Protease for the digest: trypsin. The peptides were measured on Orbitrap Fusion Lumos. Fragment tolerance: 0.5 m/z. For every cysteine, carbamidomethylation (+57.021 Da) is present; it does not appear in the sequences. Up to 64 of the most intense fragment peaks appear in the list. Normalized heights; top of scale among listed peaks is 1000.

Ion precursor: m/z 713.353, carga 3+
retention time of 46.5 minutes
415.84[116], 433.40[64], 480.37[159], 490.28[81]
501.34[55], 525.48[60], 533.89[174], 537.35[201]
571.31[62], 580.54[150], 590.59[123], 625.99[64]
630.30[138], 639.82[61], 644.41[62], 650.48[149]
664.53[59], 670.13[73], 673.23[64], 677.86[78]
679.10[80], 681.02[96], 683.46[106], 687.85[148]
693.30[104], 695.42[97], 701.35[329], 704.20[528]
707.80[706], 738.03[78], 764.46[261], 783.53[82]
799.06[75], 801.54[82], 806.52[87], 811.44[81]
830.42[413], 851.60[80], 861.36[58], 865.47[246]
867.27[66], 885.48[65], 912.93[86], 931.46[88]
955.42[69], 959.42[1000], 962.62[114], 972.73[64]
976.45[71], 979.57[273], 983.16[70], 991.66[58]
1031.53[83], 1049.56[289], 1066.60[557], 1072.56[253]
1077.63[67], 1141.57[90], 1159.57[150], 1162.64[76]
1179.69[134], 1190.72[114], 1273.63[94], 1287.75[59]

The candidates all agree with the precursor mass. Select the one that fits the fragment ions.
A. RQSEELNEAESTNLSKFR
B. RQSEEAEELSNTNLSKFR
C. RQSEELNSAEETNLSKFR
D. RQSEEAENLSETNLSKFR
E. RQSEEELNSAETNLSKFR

RQSEEAEELSNTNLSKFR, labeled B. The b and y ions that match come to 11 for A, 25 for B, 11 for C, 14 for D and 11 for E.

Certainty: high, 99%
Peak labels:
- 415.84: b7++
- 480.37: b8++
- 490.28: y8++
- 501.34: b4+
- 533.89: y9++
- 537.35: y4+
- 571.31: b10-H2O++
- 580.54: b10++
- 590.59: y10++
- 630.30: b5+
- 650.48: y5+
- 687.85: b12++
- 701.35: b6+
- 764.46: y6+
- 801.54: b14++
- 830.42: b7+
- 865.47: y7+
- 931.46: a8+
- 959.42: b8+
- 962.62: y8-NH3+
- 979.57: y8+
- 991.66: y17++
- 1049.56: y9-NH3+
- 1066.60: y9+
- 1072.56: b9+
- 1141.57: b10-H2O+
- 1159.57: b10+
- 1162.64: y10-NH3+
- 1179.69: y10+
- 1273.63: b11+